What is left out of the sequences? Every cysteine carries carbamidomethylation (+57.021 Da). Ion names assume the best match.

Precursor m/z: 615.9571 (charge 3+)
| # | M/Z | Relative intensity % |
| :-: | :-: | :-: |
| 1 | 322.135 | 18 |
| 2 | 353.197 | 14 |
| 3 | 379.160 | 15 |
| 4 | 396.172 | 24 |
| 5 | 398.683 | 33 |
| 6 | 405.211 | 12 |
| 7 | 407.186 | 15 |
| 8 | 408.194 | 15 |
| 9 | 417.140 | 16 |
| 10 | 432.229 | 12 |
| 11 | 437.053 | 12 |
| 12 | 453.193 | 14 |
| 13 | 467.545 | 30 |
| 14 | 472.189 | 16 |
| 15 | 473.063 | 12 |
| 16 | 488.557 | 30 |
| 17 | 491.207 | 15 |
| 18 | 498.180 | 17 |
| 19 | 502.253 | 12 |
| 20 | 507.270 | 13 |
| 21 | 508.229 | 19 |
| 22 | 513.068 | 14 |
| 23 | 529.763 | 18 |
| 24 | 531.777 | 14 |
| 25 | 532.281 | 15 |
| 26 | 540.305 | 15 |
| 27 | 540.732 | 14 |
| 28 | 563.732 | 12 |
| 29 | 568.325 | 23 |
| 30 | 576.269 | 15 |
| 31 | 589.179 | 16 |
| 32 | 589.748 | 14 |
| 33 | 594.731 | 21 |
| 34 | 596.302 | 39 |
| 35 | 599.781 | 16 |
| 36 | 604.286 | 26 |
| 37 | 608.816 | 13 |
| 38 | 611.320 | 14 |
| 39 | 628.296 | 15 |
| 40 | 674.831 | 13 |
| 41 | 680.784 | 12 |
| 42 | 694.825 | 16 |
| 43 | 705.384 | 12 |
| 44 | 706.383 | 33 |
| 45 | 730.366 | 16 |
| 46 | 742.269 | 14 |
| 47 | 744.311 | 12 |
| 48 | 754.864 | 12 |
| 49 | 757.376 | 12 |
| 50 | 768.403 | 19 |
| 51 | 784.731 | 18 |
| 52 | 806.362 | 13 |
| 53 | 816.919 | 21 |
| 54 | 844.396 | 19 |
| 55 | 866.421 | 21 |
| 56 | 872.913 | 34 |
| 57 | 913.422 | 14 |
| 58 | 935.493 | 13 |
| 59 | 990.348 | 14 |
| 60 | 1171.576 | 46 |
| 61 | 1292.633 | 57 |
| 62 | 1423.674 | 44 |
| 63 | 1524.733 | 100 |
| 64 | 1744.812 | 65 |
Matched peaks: 568.325 [y4], 705.384 [y5], 353.197 [y5^2], 531.777 [y8^2], 596.302 [y9^2], 1292.633 [y10], 1423.674 [y11], 1524.733 [y12], 844.396 [y13^2], 1744.812 [y14], 872.913 [y14^2], 322.135 [b3], 532.281 [y8^2 13C]
Putative peptide: TGYTMTEQTQHFFVR
Confidence: confident
Mods: none
Monoisotopic mass: 1844.8516 Da
Matched intensity: 34%
Cleavages seen: 9 of 14
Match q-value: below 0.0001
Taxon: Caulobacter vibrioides
Order not shown by the fragments: Q8-Q10, F12-R15

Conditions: Sample organism: Caulobacter vibrioides NA1000. The sample: strain: NA1000; material: whole cells. Protease for the digest: trypsin. These spectra were measured on timsTOF Pro.